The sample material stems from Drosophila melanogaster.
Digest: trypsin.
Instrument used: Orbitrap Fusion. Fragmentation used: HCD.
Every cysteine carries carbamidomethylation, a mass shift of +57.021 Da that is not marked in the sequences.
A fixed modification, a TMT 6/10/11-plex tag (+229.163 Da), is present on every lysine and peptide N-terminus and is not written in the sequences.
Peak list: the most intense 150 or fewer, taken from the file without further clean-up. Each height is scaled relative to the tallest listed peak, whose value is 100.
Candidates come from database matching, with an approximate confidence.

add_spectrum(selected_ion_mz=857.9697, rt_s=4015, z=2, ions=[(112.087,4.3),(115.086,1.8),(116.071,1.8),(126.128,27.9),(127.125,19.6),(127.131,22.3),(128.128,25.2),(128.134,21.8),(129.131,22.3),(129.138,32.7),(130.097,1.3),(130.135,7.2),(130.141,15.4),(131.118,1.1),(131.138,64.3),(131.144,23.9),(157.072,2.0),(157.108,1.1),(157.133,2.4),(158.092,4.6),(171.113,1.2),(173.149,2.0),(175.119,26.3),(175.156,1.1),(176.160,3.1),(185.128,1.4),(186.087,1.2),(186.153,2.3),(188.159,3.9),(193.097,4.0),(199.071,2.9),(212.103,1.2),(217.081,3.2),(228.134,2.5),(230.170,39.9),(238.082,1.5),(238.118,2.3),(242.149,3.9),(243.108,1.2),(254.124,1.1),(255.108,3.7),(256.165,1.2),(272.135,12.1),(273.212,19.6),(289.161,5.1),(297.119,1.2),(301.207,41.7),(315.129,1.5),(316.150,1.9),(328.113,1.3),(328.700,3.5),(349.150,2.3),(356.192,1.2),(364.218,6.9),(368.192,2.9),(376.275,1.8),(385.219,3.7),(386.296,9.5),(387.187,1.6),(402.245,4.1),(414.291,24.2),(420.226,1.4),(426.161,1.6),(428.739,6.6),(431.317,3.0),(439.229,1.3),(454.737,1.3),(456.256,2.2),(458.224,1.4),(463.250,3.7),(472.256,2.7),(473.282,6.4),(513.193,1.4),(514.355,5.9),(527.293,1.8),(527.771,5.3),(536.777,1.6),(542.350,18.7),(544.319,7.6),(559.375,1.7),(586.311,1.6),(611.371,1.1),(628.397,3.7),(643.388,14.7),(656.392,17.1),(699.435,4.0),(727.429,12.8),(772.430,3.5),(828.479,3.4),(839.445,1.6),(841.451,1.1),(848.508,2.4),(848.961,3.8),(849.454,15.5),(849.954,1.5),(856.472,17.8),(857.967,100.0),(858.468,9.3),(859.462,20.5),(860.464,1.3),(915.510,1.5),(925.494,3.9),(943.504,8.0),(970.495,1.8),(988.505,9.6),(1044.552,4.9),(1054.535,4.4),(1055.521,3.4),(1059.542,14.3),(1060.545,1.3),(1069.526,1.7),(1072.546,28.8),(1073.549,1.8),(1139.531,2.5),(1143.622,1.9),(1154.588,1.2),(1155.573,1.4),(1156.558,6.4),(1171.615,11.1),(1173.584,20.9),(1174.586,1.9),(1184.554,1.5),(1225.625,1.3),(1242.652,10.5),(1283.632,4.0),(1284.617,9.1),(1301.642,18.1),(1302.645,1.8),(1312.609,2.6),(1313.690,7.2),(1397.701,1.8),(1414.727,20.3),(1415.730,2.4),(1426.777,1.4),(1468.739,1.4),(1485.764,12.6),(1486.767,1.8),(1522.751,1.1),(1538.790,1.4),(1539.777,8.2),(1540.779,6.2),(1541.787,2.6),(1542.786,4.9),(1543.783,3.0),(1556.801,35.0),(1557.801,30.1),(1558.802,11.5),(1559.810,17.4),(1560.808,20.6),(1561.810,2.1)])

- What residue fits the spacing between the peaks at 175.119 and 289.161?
  The separation is 114.042, consistent with asparagine (N) at residue mass 114.043.

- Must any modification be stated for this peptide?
  No modifications to list.

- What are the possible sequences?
  ALQNAESEVAALNR, 99%

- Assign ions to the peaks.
  y1 +R 175.119
y2 +N 289.161
y3 +L 402.245
y4 +A 473.282
y5 +A 544.319
y6 +V 643.388
y7 +E 772.430
y9 +ES 988.505
y10 +A 1059.542
y11 +N 1173.584
y12 +Q 1301.642
y13 +L 1414.727
b1 +A 301.207
b2 +L 414.291
b3 +Q 542.350
b4 +N 656.392
b5 +A 727.429
b7 +ES 943.504
b8 +E 1072.546
b9 +V 1171.615
b10 +A 1242.652
b11 +A 1313.690
b12 +L 1426.777
y1-H2O 157.108
y1-NH3 158.092
y2-NH3 272.135
y3-NH3 385.219
y4-NH3 456.256
y5-NH3 527.293
y8-H2O 841.451
y9-H2O 970.495
y11-H2O 1155.573
y11-NH3 1156.558
y12-H2O 1283.632
y12-NH3 1284.617
y13-NH3 1397.701
b6-NH3 839.445
b7-H2O 925.494
b8-H2O 1054.535
b8-NH3 1055.521
b9-NH3 1154.588
b10-NH3 1225.625
a1 273.212
a2 386.296
a3 514.355
a4 628.397
a5 699.435
a7 915.510
a8 1044.552
a9 1143.622
prec-H2O^2 848.961
prec-NH3^2 849.454
prec^2 857.967
internal AL-CO 157.133
internal VA 171.113
internal AL 185.128
internal NA 186.087
internal ES-H2O 199.071
internal ES 217.081
internal LN 228.134
internal LQ 242.149
internal QN 243.108
internal AAL 256.165
internal NAE-H2O 297.119
internal NAE 315.129
internal SEV 316.150
internal LQN 356.192
internal SEVA 387.187
imm(R-NH3) 112.087
tag ion 230.170
reporter ion 126.128
reporter ion 127.125
reporter ion 127.131
reporter ion 128.128
reporter ion 128.134
reporter ion 129.131
reporter ion 129.138
reporter ion 130.135
reporter ion 130.141
reporter ion 131.138
reporter ion 131.144
prec-NH3^2 isotope 849.954
prec^2 isotope 858.468
y10 isotope 1060.545
b8 isotope 1073.549
y11 isotope 1174.586
y12 isotope 1302.645
y13 isotope 1415.730

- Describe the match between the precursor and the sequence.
  Calculated m/z 857.9679 implies an error of +2.1 ppm.

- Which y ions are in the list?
  y1, y2, y3, y4, y5, y6, y7, y9, y10, y11, y12 and y13.